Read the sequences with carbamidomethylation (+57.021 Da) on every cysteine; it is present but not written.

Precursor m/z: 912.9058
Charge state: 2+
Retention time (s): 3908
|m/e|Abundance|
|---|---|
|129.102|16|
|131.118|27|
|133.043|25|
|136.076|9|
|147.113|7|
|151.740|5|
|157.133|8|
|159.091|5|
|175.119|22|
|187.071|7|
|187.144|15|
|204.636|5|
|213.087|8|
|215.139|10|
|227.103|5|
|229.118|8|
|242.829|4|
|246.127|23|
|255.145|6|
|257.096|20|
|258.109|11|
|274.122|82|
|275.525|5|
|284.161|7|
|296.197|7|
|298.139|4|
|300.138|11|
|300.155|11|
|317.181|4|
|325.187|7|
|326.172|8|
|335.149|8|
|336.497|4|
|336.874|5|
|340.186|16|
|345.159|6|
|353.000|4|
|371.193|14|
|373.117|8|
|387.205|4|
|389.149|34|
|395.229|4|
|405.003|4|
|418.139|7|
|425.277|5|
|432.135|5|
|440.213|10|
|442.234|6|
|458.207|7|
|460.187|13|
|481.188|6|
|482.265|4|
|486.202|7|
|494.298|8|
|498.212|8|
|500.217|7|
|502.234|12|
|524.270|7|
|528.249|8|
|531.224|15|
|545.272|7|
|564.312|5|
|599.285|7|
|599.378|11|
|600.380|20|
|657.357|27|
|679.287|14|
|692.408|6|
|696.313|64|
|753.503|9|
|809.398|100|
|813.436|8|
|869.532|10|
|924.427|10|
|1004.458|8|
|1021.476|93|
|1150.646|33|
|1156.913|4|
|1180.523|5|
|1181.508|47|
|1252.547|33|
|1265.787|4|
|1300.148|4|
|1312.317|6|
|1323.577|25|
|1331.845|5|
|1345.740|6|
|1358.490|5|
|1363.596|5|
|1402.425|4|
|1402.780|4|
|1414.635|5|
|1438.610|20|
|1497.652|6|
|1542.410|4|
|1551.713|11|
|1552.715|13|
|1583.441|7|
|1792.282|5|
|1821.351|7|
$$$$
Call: LCLDAACPDLPTYCR
Probability: 99%
Other contenders: none close
Elemental formula: C76H121N21O25S3; Calculated monoisotopic mass: 1823.8005 Da; Precursor mass error: -1.9 ppm; Intensity explained: 58%; Protein: Nicotinamide N-methyltransferase (NNMT, P40261); Measured neutral mass: 1823.797 Da; Order not fixed by the main ion series: L1-C2, P11-T12
Fragment assignments:
809.398,y6
1021.476,y8
274.122,b2
696.313,y5
1181.508,y9
389.149,int CLD
1252.547,y10
1323.577,y11
133.043,imm C(cam)
246.127,a2
175.119,y1
1438.610,y12
371.193,int LDAA
679.287,y5-NH3
460.187,int CLDA
502.234,b4
258.109,int DAA
300.155,int LDA
924.427,y7
136.076,imm Y
373.117,int CPD
335.149,y2
326.172,int PDL
229.118,int LD
213.087,int PD
1004.458,y8-NH3
498.212,y3
486.202,int CPDL
524.270,int PDLPT
418.139,int DAAC
187.071,int DA
481.188,y3-NH3
387.205,b3

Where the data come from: Source organism: Homo sapiens. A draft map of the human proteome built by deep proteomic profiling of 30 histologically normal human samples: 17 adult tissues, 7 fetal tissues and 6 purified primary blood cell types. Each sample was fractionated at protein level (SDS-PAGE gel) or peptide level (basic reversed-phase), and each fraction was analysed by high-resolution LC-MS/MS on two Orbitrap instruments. The sample: clinical group: histologically normal; time: adult; material: liver; extract: SDS-PAGE gel protein fractionation; method: gel fractionation, LTQ Orbitrap Elite; fraction: 22. Fragmentation technique: HCD.